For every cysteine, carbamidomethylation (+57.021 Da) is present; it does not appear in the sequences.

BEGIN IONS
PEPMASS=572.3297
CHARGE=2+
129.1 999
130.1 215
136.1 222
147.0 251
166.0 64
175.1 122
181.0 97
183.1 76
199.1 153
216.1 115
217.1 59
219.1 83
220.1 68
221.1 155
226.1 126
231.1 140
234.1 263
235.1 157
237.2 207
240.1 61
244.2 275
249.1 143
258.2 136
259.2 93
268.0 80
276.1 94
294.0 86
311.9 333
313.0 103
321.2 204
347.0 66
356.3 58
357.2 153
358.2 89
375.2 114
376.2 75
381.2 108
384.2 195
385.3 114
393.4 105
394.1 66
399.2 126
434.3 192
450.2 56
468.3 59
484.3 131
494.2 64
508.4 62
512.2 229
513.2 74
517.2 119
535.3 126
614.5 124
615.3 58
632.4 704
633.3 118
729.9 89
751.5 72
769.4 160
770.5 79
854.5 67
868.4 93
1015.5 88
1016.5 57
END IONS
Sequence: KFVHPTLSSK
Match probability: 0.99
Other possibilities: none
PTMs: none
Formula: C53H86N14O14
Monoisotopic mass: 1142.6448 Da
Mass error: +0.0 ppm
Matched intensity: 49%
Cleavages seen: 9 of 9
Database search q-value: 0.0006
From protein: Receptor expression-enhancing protein (Reep1, A0A8I6AG42)
Location: 90-99
Neutral mass: 1142.645 Da
Ions assigned: y1-H2O = 129.1; y1 = 147.0; y2-H2O = 216.1; y2 = 234.1; b2-H2O = 258.2; b2 = 276.1; y3 = 321.2; b3-H2O = 357.2; b3 = 375.2; y4 = 434.3; a4 = 484.3; b4-H2O = 494.2; y9^2+ = 508.4; b4 = 512.2; b4 isotope = 513.2; y5 = 535.3; y6 = 632.4; y6 isotope = 633.3; y7-H2O = 751.5; y7 = 769.4; y7 isotope = 770.5; y8 = 868.4; y9 = 1015.5; y9 isotope = 1016.5

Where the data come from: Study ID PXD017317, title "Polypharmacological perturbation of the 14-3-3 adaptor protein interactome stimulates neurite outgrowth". The specimen is from Rattus norvegicus. Enzyme used for proteolysis: trypsin. Measured on Orbitrap Fusion. Expect fragment mass errors of up to 0.5 m/z.